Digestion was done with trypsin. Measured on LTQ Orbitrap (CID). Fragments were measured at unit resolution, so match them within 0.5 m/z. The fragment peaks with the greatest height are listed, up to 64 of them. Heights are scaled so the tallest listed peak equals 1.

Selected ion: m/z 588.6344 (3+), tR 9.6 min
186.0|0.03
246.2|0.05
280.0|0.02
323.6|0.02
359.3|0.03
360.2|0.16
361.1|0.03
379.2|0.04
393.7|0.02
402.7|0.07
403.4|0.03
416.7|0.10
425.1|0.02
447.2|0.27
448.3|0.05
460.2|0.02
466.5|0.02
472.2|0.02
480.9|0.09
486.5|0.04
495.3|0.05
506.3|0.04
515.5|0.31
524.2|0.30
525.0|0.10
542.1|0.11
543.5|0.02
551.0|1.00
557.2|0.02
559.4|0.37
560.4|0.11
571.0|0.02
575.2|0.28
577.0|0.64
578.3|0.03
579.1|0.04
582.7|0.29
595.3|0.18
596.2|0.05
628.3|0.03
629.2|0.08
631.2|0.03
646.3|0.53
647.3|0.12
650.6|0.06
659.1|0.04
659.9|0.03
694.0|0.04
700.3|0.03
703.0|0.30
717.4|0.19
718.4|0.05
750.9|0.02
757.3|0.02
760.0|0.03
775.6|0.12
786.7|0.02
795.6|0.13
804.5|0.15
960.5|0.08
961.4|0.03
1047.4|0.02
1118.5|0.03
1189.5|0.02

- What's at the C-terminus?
  Arginine (R)

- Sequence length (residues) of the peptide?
  15 residues.

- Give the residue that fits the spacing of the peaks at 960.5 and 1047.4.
  The separation is 86.9, consistent with serine (S) at residue mass 87.0.

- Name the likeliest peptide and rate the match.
  1. [+229.1629]-VMVSEGQSAAQSNAR (prob. 0.99)

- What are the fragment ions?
  246.2,y2
359.3,y7 2+
360.2,y3
361.1,y3 M+1
402.7,y8 2+
416.7,b6 2+
447.2,y4
448.3,y4 M+1
460.2,b2
480.9,b7 2+
495.3,y10 2+
515.5,b8-H2O 2+
524.2,b8 2+
551.0,b9-H2O 2+ or y11-H2O 2+
557.2,y5-H2O
559.4,b3
560.4,b3 M+1
575.2,y5
582.7,prec-H2O 3+
595.3,b10 2+
629.2,y6-NH3
646.3,y6
647.3,y6 M+1
700.3,y7-NH3
703.0,b12 2+
717.4,y7
750.9,b13-H2O 2+
760.0,b13 2+
795.6,b14 2+
804.5,y8 or a6
960.5,b7
961.4,b7 M+1
1047.4,b8
1189.5,b10

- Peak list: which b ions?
  b2, b3, b6, b7, b8, b10, b12, b13 and b14.